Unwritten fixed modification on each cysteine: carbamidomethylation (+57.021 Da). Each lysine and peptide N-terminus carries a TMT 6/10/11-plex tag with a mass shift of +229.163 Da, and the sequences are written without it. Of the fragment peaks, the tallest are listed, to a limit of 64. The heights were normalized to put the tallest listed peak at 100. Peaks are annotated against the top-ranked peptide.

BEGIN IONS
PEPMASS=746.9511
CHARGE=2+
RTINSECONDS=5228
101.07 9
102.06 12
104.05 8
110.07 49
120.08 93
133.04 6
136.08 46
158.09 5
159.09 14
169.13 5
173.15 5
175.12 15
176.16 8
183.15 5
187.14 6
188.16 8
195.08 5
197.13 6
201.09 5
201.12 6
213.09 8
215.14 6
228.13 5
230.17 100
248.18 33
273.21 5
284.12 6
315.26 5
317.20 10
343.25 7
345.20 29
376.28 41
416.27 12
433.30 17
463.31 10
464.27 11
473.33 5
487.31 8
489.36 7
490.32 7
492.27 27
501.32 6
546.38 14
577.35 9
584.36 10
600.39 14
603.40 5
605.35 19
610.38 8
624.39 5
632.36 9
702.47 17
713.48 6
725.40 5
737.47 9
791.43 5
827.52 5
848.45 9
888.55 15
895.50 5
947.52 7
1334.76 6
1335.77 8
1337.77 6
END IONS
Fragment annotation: {"Imm-F": 120.08, "Imm-W": 159.09, "intact tag": 230.17, "a1": 317.20, "b1": 345.20, "y1": 376.28, "y2-NH3": 416.27, "y2": 433.30, "a2": 464.27, "b2": 492.27, "y7^2": 501.32, "y3": 546.38, "a3": 577.35, "b3": 605.35, "y5": 702.47, "b4": 791.43, "b5": 848.45, "y6": 888.55, "b6": 947.52}
Best candidate: DFIWGVLGK 99%
Modifications: only the fixed ones | Elemental formula: C67[13C]8H115N13[15N]2O16 | Error: +1.4 ppm | Explained intensity: 52% | Protein match: Protein kinase C eta type (PRKCE, I3IZ70) | Position in protein: 191-199 | Observed mass: 1491.888 Da | Order not shown by the fragments: none

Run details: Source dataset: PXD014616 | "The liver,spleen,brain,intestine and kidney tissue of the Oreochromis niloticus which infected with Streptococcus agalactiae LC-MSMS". The biological source of the sample is Oreochromis niloticus niloticus. Conditions of this sample: fraction: 10. Enzyme: trypsin. The measurements used Q Exactive as the mass spectrometer and HCD for fragmentation.